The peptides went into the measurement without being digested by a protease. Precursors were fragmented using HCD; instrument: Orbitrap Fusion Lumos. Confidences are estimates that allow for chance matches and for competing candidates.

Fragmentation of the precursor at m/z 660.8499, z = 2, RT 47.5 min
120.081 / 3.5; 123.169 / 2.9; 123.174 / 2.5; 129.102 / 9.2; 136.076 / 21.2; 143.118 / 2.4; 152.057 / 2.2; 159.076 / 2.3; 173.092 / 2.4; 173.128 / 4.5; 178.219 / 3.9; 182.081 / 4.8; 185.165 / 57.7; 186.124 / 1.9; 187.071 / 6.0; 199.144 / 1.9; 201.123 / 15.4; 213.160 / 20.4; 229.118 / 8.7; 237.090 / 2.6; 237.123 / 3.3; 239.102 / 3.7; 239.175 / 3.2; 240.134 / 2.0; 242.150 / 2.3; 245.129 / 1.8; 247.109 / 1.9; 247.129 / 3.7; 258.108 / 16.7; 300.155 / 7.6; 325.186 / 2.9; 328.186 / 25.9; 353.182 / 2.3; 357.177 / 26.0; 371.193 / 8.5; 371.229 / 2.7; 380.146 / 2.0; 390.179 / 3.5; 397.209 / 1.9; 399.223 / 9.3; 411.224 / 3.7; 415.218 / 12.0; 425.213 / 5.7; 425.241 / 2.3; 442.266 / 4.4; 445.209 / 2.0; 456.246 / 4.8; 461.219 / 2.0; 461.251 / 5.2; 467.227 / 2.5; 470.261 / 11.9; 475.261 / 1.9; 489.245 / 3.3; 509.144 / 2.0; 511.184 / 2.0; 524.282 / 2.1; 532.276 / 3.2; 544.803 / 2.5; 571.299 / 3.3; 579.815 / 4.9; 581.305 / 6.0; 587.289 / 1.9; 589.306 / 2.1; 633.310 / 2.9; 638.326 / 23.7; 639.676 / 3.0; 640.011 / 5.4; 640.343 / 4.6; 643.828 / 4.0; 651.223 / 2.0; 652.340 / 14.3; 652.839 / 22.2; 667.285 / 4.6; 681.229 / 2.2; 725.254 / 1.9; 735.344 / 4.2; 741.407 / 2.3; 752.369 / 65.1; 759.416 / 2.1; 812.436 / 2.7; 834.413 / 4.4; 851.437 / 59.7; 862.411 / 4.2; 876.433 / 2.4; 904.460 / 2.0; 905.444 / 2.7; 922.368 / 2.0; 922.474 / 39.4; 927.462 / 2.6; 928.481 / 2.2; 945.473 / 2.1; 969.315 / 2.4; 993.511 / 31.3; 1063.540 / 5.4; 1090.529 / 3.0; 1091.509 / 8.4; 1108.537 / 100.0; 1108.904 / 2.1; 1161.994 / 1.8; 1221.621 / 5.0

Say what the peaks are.
182.081 [y(1)]; 425.213 [y(3)]; 524.282 [y(4)]; 581.305 [y(5)]; 638.326 [y(6)]; 752.369 [y(7)]; 851.437 [y(8)]; 922.474 [y(9)]; 993.511 [y(10)]; 1108.537 [y(11)]; 1221.621 [y(12)]; 213.160 [b(2)]; 328.186 [b(3)]; 399.223 [b(4)]; 470.261 [b(5)]; 735.344 [y(7)-NH3]; 834.413 [y(8)-NH3]; 904.460 [y(9)-H2O]; 905.444 [y(9)-NH3]; 1090.529 [y(11)-H2O]; 1091.509 [y(11)-NH3]; 185.165 [a(2)]; 371.229 [a(4)]; 442.266 [a(5)]; 652.340 [prec-NH3 2+]; 159.076 [int(DA-CO)]; 187.071 [int(DA)]; 201.123 [int(ID-CO)]; 229.118 [int(ID)]; 242.150 [int(AAV)]; 258.108 [int(DAA)]; 300.155 [int(IDA)]; 357.177 [int(DAAV)]; 371.193 [int(IDAA)]; 136.076 [imm Y]; 652.839 [prec-NH3 2+ iso1]

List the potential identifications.
VIDAAVNGGVSRY
Match confidence: almost certain
Alternatives: nothing close

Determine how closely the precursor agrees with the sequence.
Calculated m/z 660.8490 implies an error of +1.4 ppm.